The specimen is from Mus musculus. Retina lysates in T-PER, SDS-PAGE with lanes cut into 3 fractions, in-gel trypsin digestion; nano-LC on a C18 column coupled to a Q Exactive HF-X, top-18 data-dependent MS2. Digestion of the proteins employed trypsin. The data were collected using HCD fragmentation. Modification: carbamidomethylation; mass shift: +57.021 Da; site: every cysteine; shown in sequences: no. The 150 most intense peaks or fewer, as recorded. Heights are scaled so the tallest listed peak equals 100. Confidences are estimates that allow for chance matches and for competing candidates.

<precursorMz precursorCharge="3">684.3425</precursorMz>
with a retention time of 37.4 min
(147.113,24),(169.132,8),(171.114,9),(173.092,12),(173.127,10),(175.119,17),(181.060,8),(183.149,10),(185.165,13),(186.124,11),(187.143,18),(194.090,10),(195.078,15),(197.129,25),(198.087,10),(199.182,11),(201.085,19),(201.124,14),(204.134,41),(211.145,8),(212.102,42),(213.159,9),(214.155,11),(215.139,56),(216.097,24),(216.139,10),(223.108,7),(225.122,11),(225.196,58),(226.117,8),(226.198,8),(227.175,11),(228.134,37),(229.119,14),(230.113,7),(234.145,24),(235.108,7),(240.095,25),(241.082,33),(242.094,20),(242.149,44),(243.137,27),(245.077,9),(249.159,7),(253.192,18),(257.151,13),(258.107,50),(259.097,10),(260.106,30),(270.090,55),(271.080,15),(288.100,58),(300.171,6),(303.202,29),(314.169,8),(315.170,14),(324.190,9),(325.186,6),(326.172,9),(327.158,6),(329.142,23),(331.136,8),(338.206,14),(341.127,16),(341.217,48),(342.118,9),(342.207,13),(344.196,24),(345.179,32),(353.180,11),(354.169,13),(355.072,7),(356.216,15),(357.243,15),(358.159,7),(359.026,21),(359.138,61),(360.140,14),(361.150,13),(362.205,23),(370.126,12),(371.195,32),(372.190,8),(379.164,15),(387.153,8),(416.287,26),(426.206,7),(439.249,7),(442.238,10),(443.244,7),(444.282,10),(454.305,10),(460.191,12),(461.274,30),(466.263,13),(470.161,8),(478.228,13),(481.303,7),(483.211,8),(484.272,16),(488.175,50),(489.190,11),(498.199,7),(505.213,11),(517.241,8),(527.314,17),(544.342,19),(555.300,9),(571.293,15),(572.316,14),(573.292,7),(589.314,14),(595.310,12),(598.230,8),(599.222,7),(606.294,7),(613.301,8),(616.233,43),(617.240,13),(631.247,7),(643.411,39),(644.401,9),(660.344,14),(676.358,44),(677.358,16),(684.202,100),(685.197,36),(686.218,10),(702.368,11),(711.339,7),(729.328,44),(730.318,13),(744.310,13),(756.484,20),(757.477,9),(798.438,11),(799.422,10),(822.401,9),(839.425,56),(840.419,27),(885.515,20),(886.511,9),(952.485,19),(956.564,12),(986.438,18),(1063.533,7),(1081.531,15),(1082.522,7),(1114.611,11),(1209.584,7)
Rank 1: [Acetyl]-NMAEQIIQEIYSQVQSK
Conf.: highly likely
Lower-ranked matches: none in contention
Modifications: acetylation on the N-terminus
Molecular formula: C88H143N23O31S
Calculated mass: 2050.0041 Da
Backbone bonds with an ion: 12 of 16
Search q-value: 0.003
Protein match: Transketolase (Tkt, P40142)
Residues: 265-281
Observed mass: 2050.006 Da
Order taken from the database: N1-M2, I7-Q8, E9-I10, S12-Q13
Fragment matches: 359.138 b3, 288.100 b2, 839.425 y7, 270.090 b2-H2O, 488.175 b4, 676.358 y6, 729.328 b6, 616.233 b5, 345.179 y3-NH3, 371.195 int(EQI), 461.274 y4, 260.106 a2, 147.113 y1, 344.196 y3-H2O, 234.145 y2, 362.205 y3, 341.127 b3-H2O, 677.358 y6 isotope, 1081.531 y9, 271.080 b2-NH3, 379.164 int(YSQ), 360.140 b3 isotope, 478.228 int(YSQV), 361.150 int(YSQ-H2O), 617.240 b5 isotope, 173.092 y3-NH3++, 353.180 int(EQI-H2O), 342.118 b3-NH3, 822.401 y7-NH3, 598.230 b5-H2O, 470.161 b4-H2O, 1063.533 y9-H2O, 599.222 b5-NH3